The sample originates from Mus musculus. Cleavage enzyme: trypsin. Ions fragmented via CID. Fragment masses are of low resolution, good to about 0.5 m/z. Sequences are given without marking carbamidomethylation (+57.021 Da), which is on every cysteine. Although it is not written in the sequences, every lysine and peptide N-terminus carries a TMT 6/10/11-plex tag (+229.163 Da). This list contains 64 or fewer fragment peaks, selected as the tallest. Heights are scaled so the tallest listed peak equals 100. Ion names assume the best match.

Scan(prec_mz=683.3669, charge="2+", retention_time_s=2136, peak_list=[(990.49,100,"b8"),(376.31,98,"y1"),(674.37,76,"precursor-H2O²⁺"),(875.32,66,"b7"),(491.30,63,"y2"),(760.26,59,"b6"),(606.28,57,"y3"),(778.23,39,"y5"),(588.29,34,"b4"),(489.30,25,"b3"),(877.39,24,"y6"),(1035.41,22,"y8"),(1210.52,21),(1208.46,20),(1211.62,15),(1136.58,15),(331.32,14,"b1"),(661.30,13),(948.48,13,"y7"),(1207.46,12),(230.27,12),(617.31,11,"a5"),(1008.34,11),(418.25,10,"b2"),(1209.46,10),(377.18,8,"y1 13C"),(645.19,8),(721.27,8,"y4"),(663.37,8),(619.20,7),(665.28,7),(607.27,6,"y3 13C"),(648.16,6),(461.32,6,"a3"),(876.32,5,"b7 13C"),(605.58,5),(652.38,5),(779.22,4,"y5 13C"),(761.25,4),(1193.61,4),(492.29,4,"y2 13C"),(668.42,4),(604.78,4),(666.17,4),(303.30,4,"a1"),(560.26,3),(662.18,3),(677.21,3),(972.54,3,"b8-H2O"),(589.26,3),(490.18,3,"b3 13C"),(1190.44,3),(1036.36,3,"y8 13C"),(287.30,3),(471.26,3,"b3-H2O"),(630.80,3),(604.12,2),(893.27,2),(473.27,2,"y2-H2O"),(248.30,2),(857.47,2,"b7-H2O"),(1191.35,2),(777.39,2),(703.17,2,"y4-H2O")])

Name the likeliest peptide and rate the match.
TSAVGDDDK (0.99)

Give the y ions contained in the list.
y1, y2, y3, y4, y5, y6, y7 and y8.

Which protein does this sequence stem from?
Semaphorin-4G (Sema4g, Q9WUH7), residues 229 to 237.